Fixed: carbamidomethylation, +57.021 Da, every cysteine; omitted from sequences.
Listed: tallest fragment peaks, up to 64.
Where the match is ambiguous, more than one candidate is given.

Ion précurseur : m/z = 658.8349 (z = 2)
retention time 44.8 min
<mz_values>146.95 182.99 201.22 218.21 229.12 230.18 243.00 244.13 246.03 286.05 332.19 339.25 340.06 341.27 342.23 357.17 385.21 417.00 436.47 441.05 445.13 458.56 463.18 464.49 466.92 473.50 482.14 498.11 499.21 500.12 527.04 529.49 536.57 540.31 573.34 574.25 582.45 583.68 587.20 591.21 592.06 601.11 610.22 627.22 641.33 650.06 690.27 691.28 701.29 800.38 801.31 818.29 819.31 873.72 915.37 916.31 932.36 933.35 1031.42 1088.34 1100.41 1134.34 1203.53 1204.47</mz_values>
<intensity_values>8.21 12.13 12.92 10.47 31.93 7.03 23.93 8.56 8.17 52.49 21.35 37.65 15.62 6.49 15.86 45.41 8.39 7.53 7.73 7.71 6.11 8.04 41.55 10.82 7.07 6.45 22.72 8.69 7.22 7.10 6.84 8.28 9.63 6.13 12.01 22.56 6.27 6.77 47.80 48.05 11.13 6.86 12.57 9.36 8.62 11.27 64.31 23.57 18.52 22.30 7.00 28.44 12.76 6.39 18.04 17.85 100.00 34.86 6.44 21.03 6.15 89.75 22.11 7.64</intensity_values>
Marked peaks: 146.95 is y1 +K, 218.21 is y2 +A, 332.19 is y3 +N, 463.18 is y4 +M, 591.21 is y5 +Q, 690.27 is y6 +V, 818.29 is y7 +Q, 932.36 is y8 +N, 466.92 is y8^2, 1031.42 is y9 +V, 1088.34 is y10 +G, 1203.53 is y11 +D, 229.12 is b2 +LD, 286.05 is b3 +G, 385.21 is b4 +V, 499.21 is b5 +N, 627.22 is b6 +Q, 445.13 is y4-H2O, 574.25 is y5-NH3, 915.37 is y8-NH3, 482.14 is b5-NH3, 610.22 is b6-NH3, 357.17 is a4, 650.06 is p-H2O^2, 592.06 is y5 iso1, 691.28 is y6 iso1, 819.31 is y7 iso1, 933.35 is y8 iso1, 1204.47 is y11 iso1
ID: LDGVNQVQMNAK
Est. probability: 99%
Molecular formula: C54H93N17O19S
Calculated monoisotopic mass: 1315.6554 Da
Precursor mass error: -0.1 ppm
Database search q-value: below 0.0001

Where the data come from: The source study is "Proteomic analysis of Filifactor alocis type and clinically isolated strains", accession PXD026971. Organism of origin: Filifactor alocis. Conditions of this sample: material: cells; medium: fastidious anaerobe agar; time: 3 days; extract: tryptic digest (PreOmics iST). Digestion: trypsin. Fragmentation by HCD; spectra measured on Orbitrap Fusion. Fragment tolerance: 0.5 m/z.